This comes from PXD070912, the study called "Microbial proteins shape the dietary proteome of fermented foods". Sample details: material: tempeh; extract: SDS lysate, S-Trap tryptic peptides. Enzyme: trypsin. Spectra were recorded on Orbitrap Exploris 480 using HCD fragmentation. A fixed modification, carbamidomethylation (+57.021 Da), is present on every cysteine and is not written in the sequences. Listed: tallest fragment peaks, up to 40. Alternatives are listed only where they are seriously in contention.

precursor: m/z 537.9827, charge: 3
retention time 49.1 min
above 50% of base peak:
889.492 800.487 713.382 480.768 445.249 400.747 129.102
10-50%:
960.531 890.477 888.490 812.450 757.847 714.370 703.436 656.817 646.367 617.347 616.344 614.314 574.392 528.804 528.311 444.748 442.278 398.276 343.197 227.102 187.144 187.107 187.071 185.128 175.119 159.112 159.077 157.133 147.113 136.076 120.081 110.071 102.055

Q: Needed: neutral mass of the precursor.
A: Taking the proton mass 1.00728 off the m/z and then multiplying by 3 gives 1610.926 Da.

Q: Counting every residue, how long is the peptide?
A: 15 residues long.

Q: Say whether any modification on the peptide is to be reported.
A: The answer is no.

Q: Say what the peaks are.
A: y1 +K at 147.113, y5 at 574.392, y6 +E at 703.436, y7 +P at 800.487, y7++ at 400.747, b2 +GE at 187.071, b6 at 614.314, b7 +V at 713.382, b8 +V at 812.450, y1-H2O at 129.102, a2 at 159.077, int(VKAV) at 398.276, E immonium at 102.055

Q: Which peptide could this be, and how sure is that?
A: GEEVKAVVPESVLKK
Certainty: very strong

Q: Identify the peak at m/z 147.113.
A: You are looking at y1 at m/z 147.113, which corresponds to the last residue (K), charge 1+.

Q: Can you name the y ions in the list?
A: y1, y5, y6 and y7.

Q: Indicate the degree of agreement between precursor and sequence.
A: Since the calculated m/z is 537.9821, the error works out to +1.2 ppm.